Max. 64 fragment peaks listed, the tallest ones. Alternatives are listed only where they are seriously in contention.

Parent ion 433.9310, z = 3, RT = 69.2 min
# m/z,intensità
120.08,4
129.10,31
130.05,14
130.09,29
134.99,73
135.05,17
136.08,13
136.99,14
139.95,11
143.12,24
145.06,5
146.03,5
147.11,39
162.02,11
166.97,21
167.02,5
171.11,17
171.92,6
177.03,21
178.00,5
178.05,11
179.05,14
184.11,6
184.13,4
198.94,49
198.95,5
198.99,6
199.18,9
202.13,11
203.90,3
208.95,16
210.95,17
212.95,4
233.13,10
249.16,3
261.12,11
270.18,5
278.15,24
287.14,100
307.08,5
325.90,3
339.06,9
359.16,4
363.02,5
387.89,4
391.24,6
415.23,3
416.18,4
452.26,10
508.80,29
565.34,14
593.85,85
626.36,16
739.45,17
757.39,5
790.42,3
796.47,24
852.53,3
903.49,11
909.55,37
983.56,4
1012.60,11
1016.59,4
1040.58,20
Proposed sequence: LGIILRNELMK
Confidence in the match: high, 99%
Formula: C58H106N16O15S; Bonds covered: 8 of 10; Observed mass: 1298.771 Da; Residues the ladder does not order: R6-E8
Identified fragments: y1-H2O = 129.10 | y1-NH3 = 130.09 | a2 = 143.12 | y1 = 147.11 | b2 = 171.11 | y2-NH3 = 261.12 | y2 = 278.15 | y3 = 391.24 | y7(2+) = 452.26 | y8(2+) = 508.80 | y9(2+) = 565.34 | y10(2+) = 593.85 | y6 = 790.42 | b8 = 909.55 | y8 = 1016.59

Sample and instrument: The sample comes from Homo sapiens. The study asks whether the miRNA silencing factor GW182 from the cnidarian Nematostella works like its bilaterian counterparts. Fragments and mutants of Nematostella GW182 were used as baits for affinity purification from human HEK293 cells, with GST as the control, in two replicate series, to identify interaction partners such as CCR4-NOT and Argonaute. Sample details: strain: HEK293; material: cells; method: affinity purification LC-MS/MS, Q Exactive; treatment: GST control bait. Proteolysis: trypsin. For these spectra the fragmentation method was HCD.